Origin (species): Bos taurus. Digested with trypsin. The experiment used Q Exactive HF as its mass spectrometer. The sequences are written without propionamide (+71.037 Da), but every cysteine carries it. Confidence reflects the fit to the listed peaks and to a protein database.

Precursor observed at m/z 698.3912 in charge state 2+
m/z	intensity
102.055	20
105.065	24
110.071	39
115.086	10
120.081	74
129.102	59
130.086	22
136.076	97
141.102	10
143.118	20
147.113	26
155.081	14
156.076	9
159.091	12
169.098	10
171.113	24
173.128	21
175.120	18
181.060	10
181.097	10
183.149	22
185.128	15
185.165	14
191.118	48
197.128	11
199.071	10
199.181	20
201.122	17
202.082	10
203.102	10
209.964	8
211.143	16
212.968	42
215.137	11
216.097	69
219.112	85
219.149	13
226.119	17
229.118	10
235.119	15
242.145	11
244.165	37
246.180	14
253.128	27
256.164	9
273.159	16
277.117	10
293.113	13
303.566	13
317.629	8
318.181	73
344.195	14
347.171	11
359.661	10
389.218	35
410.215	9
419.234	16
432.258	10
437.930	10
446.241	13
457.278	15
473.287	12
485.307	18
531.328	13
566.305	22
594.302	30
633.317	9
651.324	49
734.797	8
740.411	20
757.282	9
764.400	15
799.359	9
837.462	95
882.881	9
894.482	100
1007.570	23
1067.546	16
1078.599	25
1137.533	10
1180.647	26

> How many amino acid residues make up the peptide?
It has 14 residues.

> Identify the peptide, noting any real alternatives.
AFVALGPPWGGVPK
Certainty: very high
Alternatives: n/a

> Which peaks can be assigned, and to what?
y1 at 147.11; y2 at 244.17; y5 at 457.28; y7 at 740.41; y8 at 837.46; y8²⁺ at 419.23; y9 at 894.48; y10 at 1007.57; y11 at 1078.60; b2 at 219.11; b3 at 318.18; b4 at 389.22; y1-H2O at 129.10; y1-NH3 at 130.09; a2 at 191.12; internal PPWGGV at 594.30; F immonium at 120.08; W immonium at 159.09

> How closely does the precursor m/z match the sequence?
That is an error of -2.3 ppm, since the calculated m/z is 698.3928.

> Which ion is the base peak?
Ion: y9. m/z: 894.482. Corresponds to the last 9 residues (GPPWGGVPK), charge 1+.

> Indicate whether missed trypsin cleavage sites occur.
Zero missed sites.

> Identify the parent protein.
Lysosomal phospholipase A and acyltransferase (PLA2G15, Q8WMP9), residues 217 to 230.